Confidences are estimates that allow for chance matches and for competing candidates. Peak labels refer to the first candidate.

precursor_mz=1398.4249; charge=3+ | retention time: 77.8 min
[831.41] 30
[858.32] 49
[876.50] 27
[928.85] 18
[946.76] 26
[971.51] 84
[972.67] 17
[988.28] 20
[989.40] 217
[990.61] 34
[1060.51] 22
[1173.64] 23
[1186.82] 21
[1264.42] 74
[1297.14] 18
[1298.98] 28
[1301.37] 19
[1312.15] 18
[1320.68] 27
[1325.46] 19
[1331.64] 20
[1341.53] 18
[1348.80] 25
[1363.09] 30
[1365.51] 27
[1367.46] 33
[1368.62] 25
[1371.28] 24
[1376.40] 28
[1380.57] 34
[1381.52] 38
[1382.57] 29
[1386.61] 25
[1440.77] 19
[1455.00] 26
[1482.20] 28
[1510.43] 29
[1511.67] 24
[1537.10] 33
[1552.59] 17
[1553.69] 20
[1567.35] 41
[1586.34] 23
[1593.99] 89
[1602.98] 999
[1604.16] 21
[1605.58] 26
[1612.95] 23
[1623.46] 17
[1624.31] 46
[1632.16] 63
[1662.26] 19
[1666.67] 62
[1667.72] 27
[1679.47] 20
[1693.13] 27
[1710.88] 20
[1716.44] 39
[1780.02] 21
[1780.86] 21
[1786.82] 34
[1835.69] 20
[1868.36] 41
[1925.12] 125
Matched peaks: 831.41 y7; 1060.51 y9 +ND; 1173.64 y10 +L; 1320.68 y24^2+; 1602.98 y29^2+; 1716.44 y32^2+ +GGI; 876.50 b9; 989.40 b10 +I; 1553.69 b15; 1666.67 b16 +L; 1567.35 b30^2+; 1624.31 b31^2+ +N; 1786.82 b34^2+ +DPL; 1868.36 b35^2+ +Y; 1925.12 b36^2+ +I; 1593.99 y29-18^2+; 971.51 b10-18; 972.67 b10-18 isotope; 1667.72 b16 isotope
Hits:
1) LSLYTALGGIPPEQLLPVMLDVGTNNEALLNDPLYIGLR (90%)
Intensity explained: 62%; Backbone bonds with an ion: 12 of 38; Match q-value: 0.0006; Neutral mass: 4192.253 Da; Order not shown by the fragments: L1-L7, P11-L15, P17-L29, P33-L34, G37-R39

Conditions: The analysed material came from Magallana gigas. The enzyme used for digestion was trypsin. The spectra were recorded with CID fragmentation. Fragment masses are of low resolution, good to about 0.5 m/z.